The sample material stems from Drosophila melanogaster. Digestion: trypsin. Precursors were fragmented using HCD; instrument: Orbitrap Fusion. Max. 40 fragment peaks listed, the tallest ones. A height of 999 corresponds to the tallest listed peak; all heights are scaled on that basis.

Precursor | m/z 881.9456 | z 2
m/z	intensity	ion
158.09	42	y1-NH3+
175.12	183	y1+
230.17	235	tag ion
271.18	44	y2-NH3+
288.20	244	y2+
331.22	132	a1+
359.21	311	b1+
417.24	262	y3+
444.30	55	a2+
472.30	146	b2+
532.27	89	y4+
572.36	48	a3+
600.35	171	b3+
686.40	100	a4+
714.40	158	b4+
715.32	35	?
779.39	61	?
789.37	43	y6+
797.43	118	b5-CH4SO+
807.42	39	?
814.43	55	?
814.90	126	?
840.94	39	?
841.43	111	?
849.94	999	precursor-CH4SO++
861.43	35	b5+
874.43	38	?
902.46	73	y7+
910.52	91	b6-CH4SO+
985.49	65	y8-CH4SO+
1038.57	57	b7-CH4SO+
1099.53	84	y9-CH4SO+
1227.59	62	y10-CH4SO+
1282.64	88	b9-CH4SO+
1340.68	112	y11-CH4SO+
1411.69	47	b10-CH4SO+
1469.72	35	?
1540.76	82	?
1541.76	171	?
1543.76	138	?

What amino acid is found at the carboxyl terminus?
Arginine [R].

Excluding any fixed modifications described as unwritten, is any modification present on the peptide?
Yes: a TMT 6/10/11-plex tag on the N-terminus and oxidation on M5.

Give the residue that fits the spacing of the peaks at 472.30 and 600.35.
The separation is 128.05, consistent with glutamine (Q) at residue mass 128.06.

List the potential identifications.
[TMT6plex]-ELQNM[Oxidation]LQEDELR (confidence 99%)

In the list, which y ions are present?
y1, y2, y3, y4, y6 and y7.

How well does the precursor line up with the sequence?
The m/z calculates to 881.9458, so the error is -0.2 ppm.